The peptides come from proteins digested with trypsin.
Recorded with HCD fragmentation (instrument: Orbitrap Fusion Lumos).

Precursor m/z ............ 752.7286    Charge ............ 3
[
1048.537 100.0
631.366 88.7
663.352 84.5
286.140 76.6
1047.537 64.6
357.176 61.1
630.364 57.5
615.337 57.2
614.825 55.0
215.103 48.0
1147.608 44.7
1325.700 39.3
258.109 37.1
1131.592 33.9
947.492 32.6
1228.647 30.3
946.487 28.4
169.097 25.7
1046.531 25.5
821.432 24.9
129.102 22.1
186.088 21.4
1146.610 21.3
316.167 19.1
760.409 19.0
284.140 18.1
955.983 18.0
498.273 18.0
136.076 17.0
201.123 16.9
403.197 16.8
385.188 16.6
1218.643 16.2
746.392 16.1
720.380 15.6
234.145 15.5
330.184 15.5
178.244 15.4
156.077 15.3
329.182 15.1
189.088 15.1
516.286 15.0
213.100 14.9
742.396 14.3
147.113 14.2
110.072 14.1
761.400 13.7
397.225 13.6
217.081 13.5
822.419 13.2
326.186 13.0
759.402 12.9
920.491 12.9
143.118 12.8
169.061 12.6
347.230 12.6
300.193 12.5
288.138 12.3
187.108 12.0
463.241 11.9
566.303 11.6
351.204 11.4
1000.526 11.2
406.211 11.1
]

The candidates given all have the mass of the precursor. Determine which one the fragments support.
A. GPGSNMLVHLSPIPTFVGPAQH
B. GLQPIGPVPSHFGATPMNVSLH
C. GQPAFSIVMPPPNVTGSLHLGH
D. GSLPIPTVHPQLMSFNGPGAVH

GQPAFSIVMPPPNVTGSLHLGH, option C.

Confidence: 0.99
Annotation: 156.077 (y1 +H) | 213.100 (y2 +G) | 326.186 (y3 +L) | 463.241 (y4 +H) | 663.352 (y6 +SL) | 720.380 (y7 +G) | 821.432 (y8 +T) | 920.491 (y9 +V) | 1131.592 (y11 +PN) | 566.303 (y11++) | 1228.647 (y12 +P) | 614.825 (y12++) | 1325.700 (y13 +P) | 186.088 (b2 +GQ) | 169.061 (b2-NH3) | 300.193 (internal SIV) | 316.167 (internal PAF) | 403.197 (internal PAFS) | 406.211 (internal PPPN) | 516.286 (internal PAFSI) | 110.072 (Imm-H)